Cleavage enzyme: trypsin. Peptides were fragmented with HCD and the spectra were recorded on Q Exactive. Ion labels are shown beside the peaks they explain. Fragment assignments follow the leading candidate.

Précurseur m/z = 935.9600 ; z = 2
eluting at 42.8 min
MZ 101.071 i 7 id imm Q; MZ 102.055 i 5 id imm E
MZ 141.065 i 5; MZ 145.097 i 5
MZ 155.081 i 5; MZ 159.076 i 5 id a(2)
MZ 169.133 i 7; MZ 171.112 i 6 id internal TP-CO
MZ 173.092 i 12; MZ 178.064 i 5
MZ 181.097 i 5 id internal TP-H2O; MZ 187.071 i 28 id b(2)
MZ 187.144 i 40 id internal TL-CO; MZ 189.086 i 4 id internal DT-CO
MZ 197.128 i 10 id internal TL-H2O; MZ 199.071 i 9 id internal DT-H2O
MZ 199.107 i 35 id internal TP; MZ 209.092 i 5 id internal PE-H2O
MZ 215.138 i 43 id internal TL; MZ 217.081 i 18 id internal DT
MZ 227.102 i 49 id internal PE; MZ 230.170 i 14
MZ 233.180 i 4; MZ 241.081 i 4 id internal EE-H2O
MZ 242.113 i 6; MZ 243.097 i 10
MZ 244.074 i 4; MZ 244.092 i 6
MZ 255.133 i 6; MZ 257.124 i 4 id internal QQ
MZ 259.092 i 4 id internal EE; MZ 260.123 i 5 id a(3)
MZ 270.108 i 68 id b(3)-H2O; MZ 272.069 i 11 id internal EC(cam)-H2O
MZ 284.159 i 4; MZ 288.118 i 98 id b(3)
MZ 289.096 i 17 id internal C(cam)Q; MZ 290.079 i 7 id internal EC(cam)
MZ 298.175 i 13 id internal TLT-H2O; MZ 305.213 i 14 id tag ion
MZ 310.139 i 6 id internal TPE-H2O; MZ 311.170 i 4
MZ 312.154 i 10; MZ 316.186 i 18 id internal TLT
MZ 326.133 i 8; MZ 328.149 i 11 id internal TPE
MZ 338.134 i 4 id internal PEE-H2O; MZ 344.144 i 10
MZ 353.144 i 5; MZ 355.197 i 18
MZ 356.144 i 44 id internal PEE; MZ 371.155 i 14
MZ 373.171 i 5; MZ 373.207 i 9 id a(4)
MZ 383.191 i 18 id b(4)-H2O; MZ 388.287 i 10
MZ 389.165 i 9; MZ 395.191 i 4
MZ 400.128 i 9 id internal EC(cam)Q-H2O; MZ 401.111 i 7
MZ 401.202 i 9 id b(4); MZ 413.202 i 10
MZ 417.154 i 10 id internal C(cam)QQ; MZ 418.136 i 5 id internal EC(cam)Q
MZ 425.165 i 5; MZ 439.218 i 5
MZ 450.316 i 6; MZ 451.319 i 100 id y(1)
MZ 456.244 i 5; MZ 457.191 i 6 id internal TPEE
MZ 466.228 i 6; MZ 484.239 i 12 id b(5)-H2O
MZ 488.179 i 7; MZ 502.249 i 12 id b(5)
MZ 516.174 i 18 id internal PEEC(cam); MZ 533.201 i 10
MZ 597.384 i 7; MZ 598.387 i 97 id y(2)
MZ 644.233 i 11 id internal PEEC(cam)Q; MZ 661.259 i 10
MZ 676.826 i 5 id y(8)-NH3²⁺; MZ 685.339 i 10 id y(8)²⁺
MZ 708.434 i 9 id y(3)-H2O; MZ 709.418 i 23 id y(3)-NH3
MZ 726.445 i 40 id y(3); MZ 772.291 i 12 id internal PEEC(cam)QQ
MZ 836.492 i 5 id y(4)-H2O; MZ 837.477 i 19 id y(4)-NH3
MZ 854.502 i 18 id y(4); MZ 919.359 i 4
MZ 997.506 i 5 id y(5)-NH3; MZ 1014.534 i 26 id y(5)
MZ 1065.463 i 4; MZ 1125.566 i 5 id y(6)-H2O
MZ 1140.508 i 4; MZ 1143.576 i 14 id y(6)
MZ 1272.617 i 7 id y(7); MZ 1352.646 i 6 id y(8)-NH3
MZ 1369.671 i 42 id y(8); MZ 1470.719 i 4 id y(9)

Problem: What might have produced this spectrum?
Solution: ADTLTPEEC(cam)QQFK(tmtpro) (high)

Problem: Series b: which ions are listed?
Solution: b2, b3, b4 and b5.

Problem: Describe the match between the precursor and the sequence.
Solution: Calculated m/z: 935.9624; error: -2.6 ppm.